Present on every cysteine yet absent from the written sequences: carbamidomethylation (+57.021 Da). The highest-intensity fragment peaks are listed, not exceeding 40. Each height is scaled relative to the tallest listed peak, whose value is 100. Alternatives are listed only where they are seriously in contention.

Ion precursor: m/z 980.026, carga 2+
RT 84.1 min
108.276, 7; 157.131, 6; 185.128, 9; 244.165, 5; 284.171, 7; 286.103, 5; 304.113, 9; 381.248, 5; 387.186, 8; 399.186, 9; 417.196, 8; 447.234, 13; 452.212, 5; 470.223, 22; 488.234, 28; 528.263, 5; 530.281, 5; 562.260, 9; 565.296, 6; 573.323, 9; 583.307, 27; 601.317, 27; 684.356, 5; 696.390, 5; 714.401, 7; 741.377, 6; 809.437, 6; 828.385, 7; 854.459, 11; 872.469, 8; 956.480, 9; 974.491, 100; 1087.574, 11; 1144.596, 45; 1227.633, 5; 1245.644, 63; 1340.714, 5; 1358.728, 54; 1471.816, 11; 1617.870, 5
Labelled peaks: 157.131 = a2, 185.128 = b2, 244.165 = a3, 284.171 = y2, 286.103 = int SDT-H2O, 304.113 = int SDT, 387.186 = b4, 417.196 = int LSDT, 447.234 = y3, 470.223 = b5-H2O, 488.234 = b5, 528.263 = int PTTLD, 562.260 = y4, 573.323 = a6, 583.307 = b6-H2O, 601.317 = b6, 696.390 = b7-H2O, 714.401 = b7, 854.459 = b9-H2O, 872.469 = b9, 956.480 = y8-H2O, 974.491 = y8, 1087.574 = y9, 1144.596 = y10, 1227.633 = y11-H2O, 1245.644 = y11, 1340.714 = y12-H2O, 1358.728 = y12, 1471.816 = y13
First choice: ALSDTIITGIPTTLDYHK
Certainty: 99%
Mods: none | Calculated monoisotopic mass: 1958.0361 Da | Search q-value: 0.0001 | Protein's organism: Marchantia polymorpha

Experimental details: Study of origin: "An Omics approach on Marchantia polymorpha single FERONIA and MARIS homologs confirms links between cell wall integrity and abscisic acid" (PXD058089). The sample was sourced from Marchantia polymorpha. Sample details: run type: fraction series; material: thallus with rhizoids; pooled conditions: Tak-1, Tak-2, Mpfer-1, Mpmri-1; extract: strong cation exchange fractionation; fraction: SCX fraction 7. Digested with trypsin. The instrument in this experiment was Q Exactive Plus; ions were fragmented by HCD.